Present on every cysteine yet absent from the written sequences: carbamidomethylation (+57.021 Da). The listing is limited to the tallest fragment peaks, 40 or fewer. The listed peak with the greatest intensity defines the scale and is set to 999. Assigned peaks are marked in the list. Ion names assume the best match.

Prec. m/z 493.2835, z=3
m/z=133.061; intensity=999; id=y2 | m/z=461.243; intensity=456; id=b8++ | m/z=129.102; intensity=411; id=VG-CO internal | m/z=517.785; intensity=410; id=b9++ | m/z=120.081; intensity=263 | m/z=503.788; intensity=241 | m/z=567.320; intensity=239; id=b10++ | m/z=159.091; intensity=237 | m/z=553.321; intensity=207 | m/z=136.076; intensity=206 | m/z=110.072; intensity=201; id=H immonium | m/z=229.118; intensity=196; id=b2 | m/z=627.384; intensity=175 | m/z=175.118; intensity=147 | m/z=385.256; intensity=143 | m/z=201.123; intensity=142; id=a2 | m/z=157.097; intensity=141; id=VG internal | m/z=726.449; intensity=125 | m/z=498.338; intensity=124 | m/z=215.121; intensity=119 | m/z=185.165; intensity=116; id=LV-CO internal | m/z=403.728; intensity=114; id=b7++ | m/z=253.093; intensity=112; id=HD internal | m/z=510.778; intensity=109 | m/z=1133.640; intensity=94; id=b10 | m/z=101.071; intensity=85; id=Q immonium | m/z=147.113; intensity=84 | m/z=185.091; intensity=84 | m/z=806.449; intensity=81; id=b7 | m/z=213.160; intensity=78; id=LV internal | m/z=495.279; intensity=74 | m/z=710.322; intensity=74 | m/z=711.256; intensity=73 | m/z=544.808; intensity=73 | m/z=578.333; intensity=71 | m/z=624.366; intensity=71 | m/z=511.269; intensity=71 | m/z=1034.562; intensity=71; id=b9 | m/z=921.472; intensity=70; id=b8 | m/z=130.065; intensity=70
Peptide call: LDKAQIHDLVLVGG
Est. probability: 0.85
Close rivals: none of these [0.15]
Formula: C66H112N18O20
Explained intensity: 59%
Cleavages seen: 6 of 13
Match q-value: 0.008
Protein's organism: Homo sapiens
Observed mass: 1476.829 Da
Termini: one end was not made by the enzyme
Order taken from the database: L1-D2, K3-H7, L11-V12

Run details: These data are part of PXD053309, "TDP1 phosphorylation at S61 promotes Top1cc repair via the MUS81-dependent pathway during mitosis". Taxonomy: Homo sapiens. Enzyme used for proteolysis: trypsin. Instrument and fragmentation method: Q Exactive, HCD.